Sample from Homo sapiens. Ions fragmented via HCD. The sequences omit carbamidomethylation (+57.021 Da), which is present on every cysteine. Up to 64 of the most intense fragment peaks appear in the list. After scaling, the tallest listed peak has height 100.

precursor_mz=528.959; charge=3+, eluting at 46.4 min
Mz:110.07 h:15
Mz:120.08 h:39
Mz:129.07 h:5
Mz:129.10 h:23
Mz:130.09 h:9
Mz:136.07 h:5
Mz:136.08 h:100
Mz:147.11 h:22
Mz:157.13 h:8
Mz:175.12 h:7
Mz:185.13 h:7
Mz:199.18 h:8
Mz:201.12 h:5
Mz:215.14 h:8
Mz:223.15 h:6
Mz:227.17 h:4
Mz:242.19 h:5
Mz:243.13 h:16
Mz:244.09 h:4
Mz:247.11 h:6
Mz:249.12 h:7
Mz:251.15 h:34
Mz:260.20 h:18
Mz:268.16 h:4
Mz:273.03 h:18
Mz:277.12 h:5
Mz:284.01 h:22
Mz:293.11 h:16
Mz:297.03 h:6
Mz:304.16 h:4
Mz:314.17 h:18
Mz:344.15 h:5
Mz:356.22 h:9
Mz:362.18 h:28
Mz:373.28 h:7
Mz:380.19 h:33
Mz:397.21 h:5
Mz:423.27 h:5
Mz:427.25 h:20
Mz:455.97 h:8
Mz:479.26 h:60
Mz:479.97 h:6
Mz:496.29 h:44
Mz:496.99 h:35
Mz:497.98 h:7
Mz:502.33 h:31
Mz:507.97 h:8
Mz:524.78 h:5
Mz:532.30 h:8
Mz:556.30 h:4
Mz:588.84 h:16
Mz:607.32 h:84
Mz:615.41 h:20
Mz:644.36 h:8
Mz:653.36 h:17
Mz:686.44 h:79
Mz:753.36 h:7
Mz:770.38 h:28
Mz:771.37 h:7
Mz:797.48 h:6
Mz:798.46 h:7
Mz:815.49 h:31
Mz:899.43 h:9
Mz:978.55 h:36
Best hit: HLEVQYEAIELIK
Confidence: 99%
Runners-up: none
Theoretical neutral mass: 1583.8559 Da
Explained intensity: 72%
Species: Homo sapiens
Order not shown by the fragments: H1-L2
Ions assigned: 110.07 immonium H, 129.10 y1-H2O+, 130.09 y1-NH3+, 136.08 immonium Y, 147.11 y1+, 157.13 internal-AI-CO, 185.13 internal-AI, 199.18 internal-LI-CO, 215.14 internal-LE-CO, 223.15 a2+, 227.17 internal-LI, 242.19 y2-H2O+, 243.13 internal-LE, 251.15 b2+, 260.20 y2+, 293.11 internal-YE, 304.16 b5++, 314.17 internal-EAI, 356.22 internal-IEL, 362.18 b3-H2O+, 373.28 y3+, 380.19 b3+, 427.25 internal-AIEL, 479.26 b4+, 502.33 y4+, 607.32 b5+, 615.41 y5+, 686.44 y6+, 753.36 b6-NH3+, 770.38 b6+, 797.48 y7-H2O+, 798.46 y7-NH3+, 815.49 y7+, 899.43 b7+, 978.55 y8+